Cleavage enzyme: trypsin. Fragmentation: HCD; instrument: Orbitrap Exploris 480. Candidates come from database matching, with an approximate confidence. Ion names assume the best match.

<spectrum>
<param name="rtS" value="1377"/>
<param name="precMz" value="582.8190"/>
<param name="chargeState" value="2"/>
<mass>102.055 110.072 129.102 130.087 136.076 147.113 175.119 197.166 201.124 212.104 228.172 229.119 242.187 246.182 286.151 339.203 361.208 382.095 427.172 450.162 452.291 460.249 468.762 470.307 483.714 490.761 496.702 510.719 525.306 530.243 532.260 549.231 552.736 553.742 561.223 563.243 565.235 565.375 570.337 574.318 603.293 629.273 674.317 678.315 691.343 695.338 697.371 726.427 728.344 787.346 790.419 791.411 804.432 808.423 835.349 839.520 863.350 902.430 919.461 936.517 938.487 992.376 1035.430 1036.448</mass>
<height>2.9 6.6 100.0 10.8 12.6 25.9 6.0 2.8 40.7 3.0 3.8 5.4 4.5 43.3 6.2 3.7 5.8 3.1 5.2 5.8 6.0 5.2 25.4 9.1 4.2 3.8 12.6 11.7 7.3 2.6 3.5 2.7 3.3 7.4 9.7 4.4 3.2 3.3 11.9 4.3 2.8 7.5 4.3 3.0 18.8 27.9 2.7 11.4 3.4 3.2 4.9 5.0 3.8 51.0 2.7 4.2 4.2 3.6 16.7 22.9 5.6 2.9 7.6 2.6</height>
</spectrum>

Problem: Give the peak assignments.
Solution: 147.113 y1+, 246.182 y2+, 361.208 y3+, 695.338 y6+, 808.423 y7+, 936.517 y8+, 468.762 y8++, 525.306 y9++, 229.119 b2+, 804.432 b7+, 919.461 b8+, 129.102 y1-H2O+, 130.087 y1-NH3+, 228.172 y2-H2O+, 678.315 y6-NH3+, 790.419 y7-H2O+, 460.249 y8-NH3++, 339.203 b3-H2O+, 452.291 b4-H2O+, 902.430 b8-NH3+, 201.124 a2+, 242.187 internal IK, 450.162 internal NGYD, 136.076 imm Y

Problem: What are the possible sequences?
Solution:
* DIKLNGYDVK, almost certain

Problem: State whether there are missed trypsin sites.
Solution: 1, C-terminal to K3.

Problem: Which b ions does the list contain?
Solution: b2, b7 and b8.

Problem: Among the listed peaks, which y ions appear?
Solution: y1, y2, y3, y6, y7, y8 and y9.